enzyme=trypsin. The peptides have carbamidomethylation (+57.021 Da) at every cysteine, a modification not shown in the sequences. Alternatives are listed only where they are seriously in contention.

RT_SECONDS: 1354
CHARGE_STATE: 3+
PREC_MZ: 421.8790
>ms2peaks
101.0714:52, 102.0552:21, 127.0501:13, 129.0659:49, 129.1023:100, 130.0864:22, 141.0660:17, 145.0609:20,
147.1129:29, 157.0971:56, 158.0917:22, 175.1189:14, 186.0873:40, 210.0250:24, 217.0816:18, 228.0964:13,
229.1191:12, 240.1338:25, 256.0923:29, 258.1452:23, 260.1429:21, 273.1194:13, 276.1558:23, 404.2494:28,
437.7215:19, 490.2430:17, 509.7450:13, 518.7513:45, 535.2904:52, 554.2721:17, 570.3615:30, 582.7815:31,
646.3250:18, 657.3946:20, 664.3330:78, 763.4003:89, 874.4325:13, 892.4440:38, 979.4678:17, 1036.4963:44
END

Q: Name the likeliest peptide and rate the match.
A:
#1 VGAGSEVEMKEK: very strong, 99%

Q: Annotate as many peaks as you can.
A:
- 147.1129: y1
- 276.1558: y2
- 404.2494: y3
- 535.2904: y4
- 664.3330: y5
- 763.4003: y6
- 892.4440: y7
- 979.4678: y8
- 490.2430: y8++
- 1036.4963: y9
- 518.7513: y9++
- 554.2721: y10++
- 582.7815: y11++
- 157.0971: b2
- 130.0864: y1-NH3
- 258.1452: y2-H2O
- 646.3250: y5-H2O
- 874.4325: y7-H2O
- 437.7215: y7-H2O++
- 509.7450: y9-H2O++
- 129.1023: a2
- 101.0714: internal-GA-CO
- 127.0501: internal-GS-H2O
- 129.0659: internal-GA
- 145.0609: internal-GS
- 186.0873: internal-GAG
- 217.0816: internal-SE
- 229.1191: internal-EV
- 260.1429: internal-MK
- 273.1194: internal-GAGS
- 102.0552: Imm-E

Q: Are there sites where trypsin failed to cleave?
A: After K10; 1 in total.

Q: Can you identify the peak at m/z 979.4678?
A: The annotation at m/z 979.4678 is y8, which stands for the last 8 residues (SEVEMKEK), charge 1+.

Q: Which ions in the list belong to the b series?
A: b2.

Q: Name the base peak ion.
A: The ion a2 accounts for m/z 129.1023: the first 2 residues (VG), charge 1+, minus CO.